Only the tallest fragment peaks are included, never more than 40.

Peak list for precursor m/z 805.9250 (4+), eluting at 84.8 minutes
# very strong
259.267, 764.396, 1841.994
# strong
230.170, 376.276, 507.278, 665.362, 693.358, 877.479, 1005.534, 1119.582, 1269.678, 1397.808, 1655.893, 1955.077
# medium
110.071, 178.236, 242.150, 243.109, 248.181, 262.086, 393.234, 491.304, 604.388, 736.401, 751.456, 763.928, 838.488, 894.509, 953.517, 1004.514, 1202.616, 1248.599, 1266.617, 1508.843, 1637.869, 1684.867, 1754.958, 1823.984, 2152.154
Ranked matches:
1. [+229.1629]-YNWALQNM[+15.9949]ISVEESK[+229.1629]DSFLDK[+229.1629] - confident
Molecular formula: C136[13C]12H229N30[15N]3O44S; Precursor error: -0.7 ppm; Matched intensity: 80%; Backbone bonds with an ion: 19 of 20; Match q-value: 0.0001; Protein match: Spore coat protein S (cotS, P46914); Location: 316-336; Measured neutral mass: 3219.671 Da
Matched peaks:
230.170 → tag ion
242.150 → int. LQ
243.109 → int. QN
262.086 → int. NM[+15.9949]
376.276 → y1+
393.234 → b1+
491.304 → y2+
507.278 → b2+
604.388 → y3+
665.362 → a3+
693.358 → b3+
736.401 → a4+
751.456 → y4+
763.928 → y9++
764.396 → b4+
838.488 → y5+
877.479 → b5+
953.517 → y6+
1005.534 → b6+
1119.582 → b7+
1202.616 → b8-CH4SO+
1248.599 → b8-H2O+
1266.617 → b8+
1397.808 → y8+
1508.843 → y9-H2O+
1637.869 → y10-H2O+
1655.893 → y10+
1754.958 → y11+
1823.984 → y12-H2O+
1841.994 → y12+
1955.077 → y13+
2152.154 → y15-CH4SO+

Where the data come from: In terms of species, the sample is from Bacillus subtilis PY79. The study asks how metabolic differentiation during sporulation, which depends on the mdfA (yjbA) gene, affects the proteome of mature Bacillus subtilis spores. Wild-type and mdfA deletion spores were labelled with two TMT10plex tags (129C and 130N), combined, and split into eight high-pH reversed-phase fractions. The peptides come from proteins digested with trypsin. Analysis was carried out on Orbitrap Fusion.